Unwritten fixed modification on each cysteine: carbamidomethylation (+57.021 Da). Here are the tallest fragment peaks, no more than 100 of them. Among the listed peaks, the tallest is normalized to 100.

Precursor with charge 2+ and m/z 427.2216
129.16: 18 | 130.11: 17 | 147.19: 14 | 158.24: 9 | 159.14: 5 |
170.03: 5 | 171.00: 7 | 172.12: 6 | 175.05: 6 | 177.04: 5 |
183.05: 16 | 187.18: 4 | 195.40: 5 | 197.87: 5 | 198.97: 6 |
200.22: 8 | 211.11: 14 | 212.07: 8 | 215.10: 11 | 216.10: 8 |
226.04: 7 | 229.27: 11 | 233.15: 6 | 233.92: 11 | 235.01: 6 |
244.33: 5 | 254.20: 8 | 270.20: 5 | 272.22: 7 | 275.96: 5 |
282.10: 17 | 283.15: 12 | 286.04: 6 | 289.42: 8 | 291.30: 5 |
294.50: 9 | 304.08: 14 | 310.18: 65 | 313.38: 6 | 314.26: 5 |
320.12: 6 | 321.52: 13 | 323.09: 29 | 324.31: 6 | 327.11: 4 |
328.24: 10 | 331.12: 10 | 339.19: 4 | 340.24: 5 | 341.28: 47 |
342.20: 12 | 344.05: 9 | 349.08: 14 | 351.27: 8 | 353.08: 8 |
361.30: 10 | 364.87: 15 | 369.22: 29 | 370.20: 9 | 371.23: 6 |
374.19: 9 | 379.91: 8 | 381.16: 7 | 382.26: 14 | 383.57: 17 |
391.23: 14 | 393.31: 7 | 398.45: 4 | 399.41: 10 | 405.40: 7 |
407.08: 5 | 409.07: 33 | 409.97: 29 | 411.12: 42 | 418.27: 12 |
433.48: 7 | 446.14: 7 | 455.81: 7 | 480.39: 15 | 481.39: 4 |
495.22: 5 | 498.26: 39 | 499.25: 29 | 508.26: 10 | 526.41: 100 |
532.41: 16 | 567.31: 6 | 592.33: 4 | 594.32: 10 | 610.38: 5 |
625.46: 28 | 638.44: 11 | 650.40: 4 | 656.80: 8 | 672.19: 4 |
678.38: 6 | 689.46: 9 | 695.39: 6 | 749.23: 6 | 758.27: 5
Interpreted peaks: 147.19 (y1); 310.18 (y2); 411.12 (y3); 526.41 (y4); 625.46 (y5); 229.27 (b2); 328.24 (b3); 129.16 (y1-H2O); 393.31 (y3-H2O); 211.11 (b2-H2O); 689.46 (b6-H2O); 418.27 (prec-H2O²⁺)
Matches:
1. EVVDTYK (99%)
PTMs: none
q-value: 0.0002
Residues the ladder does not order: E1-V2

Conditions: Material from Escherichia coli was analysed. The sample: material: cells. Digestion enzyme: trypsin. The fragmentation method was CID, and the measurements were made on LTQ Orbitrap Elite. Fragment tolerance: 0.5 m/z.